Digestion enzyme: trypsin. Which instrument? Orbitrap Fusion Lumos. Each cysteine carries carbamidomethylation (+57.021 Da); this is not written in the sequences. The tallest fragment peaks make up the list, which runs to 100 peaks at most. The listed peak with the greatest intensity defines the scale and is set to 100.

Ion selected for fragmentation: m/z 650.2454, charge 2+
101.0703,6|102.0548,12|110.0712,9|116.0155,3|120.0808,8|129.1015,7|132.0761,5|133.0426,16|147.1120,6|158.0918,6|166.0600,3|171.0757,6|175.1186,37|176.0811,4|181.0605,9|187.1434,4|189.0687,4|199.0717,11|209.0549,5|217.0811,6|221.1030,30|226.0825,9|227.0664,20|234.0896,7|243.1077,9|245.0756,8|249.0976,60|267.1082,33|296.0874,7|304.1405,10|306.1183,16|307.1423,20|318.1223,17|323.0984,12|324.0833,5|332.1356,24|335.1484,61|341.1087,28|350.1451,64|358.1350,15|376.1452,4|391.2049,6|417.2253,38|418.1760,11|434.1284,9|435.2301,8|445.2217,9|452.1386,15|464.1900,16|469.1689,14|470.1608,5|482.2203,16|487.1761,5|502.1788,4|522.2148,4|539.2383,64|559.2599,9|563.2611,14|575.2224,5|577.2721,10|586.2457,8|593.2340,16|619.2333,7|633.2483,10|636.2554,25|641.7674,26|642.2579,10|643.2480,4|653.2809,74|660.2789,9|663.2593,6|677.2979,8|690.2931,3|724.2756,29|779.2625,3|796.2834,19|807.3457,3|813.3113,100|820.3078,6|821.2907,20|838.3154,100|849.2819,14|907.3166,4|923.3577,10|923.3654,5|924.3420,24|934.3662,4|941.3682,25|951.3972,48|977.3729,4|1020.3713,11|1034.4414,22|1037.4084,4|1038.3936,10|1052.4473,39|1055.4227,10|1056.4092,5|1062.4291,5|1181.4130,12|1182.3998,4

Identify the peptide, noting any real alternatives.
EDNQCNGFCR
Assignment confidence: 0.99
Alternative assignments: none close

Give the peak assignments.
{"101.0703": "immonium Q", "102.0548": "a1", "120.0808": "immonium F", "133.0426": "immonium C(cam)", "158.0918": "y1-NH3", "175.1186": "y1", "217.0811": "a2", "227.0664": "b2-H2O", "245.0756": "b2", "318.1223": "y2-NH3", "335.1484": "y2", "341.1087": "b3-H2O", "358.1350": "internal DNQ", "469.1689": "b4-H2O", "482.2203": "y3", "487.1761": "b4", "522.2148": "y4-NH3", "539.2383": "y4", "636.2554": "y5-NH3", "653.2809": "y5", "796.2834": "y6-NH3", "813.3113": "y6", "924.3420": "y7-NH3", "941.3682": "y7", "1038.3936": "y8-NH3"}

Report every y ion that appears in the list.
y1, y2, y3, y4, y5, y6 and y7.

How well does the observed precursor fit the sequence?
Theoretical m/z = 650.2457, thus error = -0.4 ppm.

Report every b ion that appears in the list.
b2 and b4.